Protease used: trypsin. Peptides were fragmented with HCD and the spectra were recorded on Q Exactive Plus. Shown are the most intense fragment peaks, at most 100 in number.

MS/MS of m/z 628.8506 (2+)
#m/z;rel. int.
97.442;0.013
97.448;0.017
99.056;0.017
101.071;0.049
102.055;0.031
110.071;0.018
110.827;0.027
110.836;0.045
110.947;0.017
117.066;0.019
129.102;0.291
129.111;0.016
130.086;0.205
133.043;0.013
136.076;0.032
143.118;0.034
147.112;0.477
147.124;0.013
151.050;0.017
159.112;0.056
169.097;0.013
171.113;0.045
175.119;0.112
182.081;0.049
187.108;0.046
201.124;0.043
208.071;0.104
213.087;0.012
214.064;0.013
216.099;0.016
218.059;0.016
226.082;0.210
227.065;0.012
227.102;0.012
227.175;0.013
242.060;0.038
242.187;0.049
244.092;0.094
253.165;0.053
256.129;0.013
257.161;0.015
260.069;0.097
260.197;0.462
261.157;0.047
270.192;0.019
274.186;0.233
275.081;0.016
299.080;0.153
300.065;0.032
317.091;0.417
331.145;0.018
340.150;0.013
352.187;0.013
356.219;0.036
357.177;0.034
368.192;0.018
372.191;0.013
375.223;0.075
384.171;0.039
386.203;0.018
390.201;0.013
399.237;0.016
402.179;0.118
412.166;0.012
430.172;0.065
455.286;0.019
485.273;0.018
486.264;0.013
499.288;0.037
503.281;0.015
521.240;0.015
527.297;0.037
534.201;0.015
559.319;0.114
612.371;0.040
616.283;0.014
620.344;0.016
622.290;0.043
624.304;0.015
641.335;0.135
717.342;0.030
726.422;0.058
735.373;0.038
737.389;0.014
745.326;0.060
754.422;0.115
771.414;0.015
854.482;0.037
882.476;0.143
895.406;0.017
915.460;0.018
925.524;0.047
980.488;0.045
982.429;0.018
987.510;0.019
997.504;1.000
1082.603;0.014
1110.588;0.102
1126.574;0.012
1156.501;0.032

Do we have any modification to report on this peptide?
Negative.

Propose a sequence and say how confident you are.
IREQNLQDIK
Confidence: 0.99

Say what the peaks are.
- 101.071: imm(Q)
- 102.055: imm(E)
- 129.102: y1-18
- 130.086: y1-17
- 147.112: y1
- 216.099: QD-28 internal
- 242.187: y2-18
- 244.092: QD internal
- 253.165: b2-17
- 260.197: y2
- 270.192: b2
- 357.177: LQD internal
- 375.223: y3
- 399.237: b3
- 485.273: y4-18
- 503.281: y4
- 527.297: b4
- 624.304: b5-17
- 641.335: b5
- 726.422: a6
- 737.389: b6-17
- 754.422: b6
- 854.482: a7
- 882.476: b7
- 987.510: y8
- 997.504: b8
- 1110.588: b9
- 1126.574: y9-17

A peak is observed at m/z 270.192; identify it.
At m/z 270.192: b2, corresponding to the first 2 residues (IR), charge 1+.

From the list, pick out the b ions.
b2, b3, b4, b5, b6, b7, b8 and b9.

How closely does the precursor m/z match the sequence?
Calc. m/z 628.8515, error -1.4 ppm.

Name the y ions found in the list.
y1, y2, y3, y4 and y8.